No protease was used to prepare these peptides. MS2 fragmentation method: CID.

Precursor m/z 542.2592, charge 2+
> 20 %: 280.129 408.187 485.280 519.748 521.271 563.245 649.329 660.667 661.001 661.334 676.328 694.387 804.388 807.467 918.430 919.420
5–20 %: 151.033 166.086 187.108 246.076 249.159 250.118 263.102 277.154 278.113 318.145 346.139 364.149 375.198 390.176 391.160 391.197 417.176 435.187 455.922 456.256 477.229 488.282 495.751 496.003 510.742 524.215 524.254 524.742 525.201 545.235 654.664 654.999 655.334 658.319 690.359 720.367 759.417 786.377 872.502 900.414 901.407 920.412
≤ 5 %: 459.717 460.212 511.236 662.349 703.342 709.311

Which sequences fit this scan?
EYAAQLQNF (confident, 99%)

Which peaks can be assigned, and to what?
166.086 y1, 280.129 y2, 408.187 y3, 521.271 y4, 649.329 y5, 720.367 y6, 364.149 b3, 435.187 b4, 563.245 b5, 676.328 b6, 804.388 b7, 918.430 b8, 263.102 y2-17, 390.176 y3-18, 391.160 y3-17, 703.342 y6-17, 346.139 b3-18, 417.176 b4-18, 545.235 b5-18, 658.319 b6-18, 786.377 b7-18, 900.414 b8-18, 901.407 b8-17

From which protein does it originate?
Formin-binding protein 1-like (FNBP1L, Q5T0N5), residues 188 to 196.